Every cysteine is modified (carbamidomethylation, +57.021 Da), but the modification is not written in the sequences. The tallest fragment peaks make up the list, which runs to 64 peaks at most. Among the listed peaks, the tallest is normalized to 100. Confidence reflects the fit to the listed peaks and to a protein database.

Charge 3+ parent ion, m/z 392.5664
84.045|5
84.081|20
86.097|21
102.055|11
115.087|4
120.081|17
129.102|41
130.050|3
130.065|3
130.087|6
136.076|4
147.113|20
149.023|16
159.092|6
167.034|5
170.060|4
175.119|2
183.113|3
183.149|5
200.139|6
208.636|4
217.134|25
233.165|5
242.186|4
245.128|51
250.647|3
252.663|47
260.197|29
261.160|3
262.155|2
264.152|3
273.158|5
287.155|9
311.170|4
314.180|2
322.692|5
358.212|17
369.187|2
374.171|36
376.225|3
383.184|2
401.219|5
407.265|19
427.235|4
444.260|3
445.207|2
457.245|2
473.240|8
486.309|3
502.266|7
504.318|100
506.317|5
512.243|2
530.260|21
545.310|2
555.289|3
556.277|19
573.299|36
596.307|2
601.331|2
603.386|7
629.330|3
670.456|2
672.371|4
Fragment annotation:
* 147.11 = y(1)
* 260.20 = y(2)
* 407.27 = y(3)
* 504.32 = y(4)
* 252.66 = y(4)^2+
* 603.39 = y(5)
* 200.14 = b(2)
* 444.26 = b(4)
* 573.30 = b(5)
* 287.16 = b(5)^2+
* 672.37 = b(6)
* 129.10 = y(1)-18
* 130.09 = y(1)-17
* 242.19 = y(2)-18
* 486.31 = y(4)-18
* 183.11 = b(2)-17
* 427.24 = b(4)-17
* 555.29 = b(5)-18
* 556.28 = b(5)-17
* 545.31 = a(5)
* 217.13 = int PF-28
* 233.17 = int FL-28
* 245.13 = int PF
* 261.16 = int FL
* 358.21 = int PFL
* 374.17 = int PFE
* 473.24 = int PFEV
* 502.27 = int KPFE
* 84.05 = imm. E-18
* 84.08 = imm. K-17
* 86.10 = imm. L/I
* 102.06 = imm. E
* 120.08 = imm. F
First choice: AKPFEVPFLK [secure]
PTMs: none
Molecular formula: C59H90N12O13
Mass error: +2.0 ppm
Bond coverage: 7 of 9
Species: Homo sapiens

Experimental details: The material is from Homo sapiens. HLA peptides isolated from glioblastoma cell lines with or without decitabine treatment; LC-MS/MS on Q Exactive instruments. Recorded for this sample: material: glioblastoma cell line cells. Fragmentation by HCD.